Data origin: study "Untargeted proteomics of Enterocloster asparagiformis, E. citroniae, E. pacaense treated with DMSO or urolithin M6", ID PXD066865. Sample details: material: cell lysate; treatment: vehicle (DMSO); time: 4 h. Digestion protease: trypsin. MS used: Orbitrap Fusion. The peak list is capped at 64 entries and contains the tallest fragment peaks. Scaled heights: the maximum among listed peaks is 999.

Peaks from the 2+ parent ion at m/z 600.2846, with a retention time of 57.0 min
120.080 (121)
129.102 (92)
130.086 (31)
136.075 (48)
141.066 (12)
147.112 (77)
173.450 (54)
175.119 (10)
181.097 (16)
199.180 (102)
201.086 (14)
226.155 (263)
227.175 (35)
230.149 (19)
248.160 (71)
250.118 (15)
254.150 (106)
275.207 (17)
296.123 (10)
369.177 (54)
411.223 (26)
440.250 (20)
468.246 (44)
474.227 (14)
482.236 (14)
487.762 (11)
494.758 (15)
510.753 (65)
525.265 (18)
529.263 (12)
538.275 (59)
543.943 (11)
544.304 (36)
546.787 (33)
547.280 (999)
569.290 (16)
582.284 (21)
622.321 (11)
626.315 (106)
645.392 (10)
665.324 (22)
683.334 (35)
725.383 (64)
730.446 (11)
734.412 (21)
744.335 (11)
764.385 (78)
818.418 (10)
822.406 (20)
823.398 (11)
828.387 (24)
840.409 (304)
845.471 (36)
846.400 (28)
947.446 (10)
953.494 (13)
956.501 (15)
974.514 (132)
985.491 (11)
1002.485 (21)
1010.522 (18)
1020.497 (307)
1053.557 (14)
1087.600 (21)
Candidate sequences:
1) [+42.0106]-M[+15.9949]GIDVGGTYTK, probability 99%
Mods: acetylation on the N-terminus and oxidation on M1
Formula: C51H82N12O19S
Calculated mass: 1198.5540 Da
Precursor mass error: +0.5 ppm
Explained intensity: 24%
Cleavages seen: 9 of 10
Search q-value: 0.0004
Order not fixed by the main ion series: G7-T8
Matched peaks:
129.102: y1-H2O
130.086: y1-NH3
136.075: immonium Y
147.112: y1
230.149: y2-H2O
248.160: y2
411.223: y3
468.246: y9-H2O²⁺
569.290: y5
626.315: y6
725.383: y7
822.406: y8-H2O
840.409: y8
953.494: y9
1010.522: y10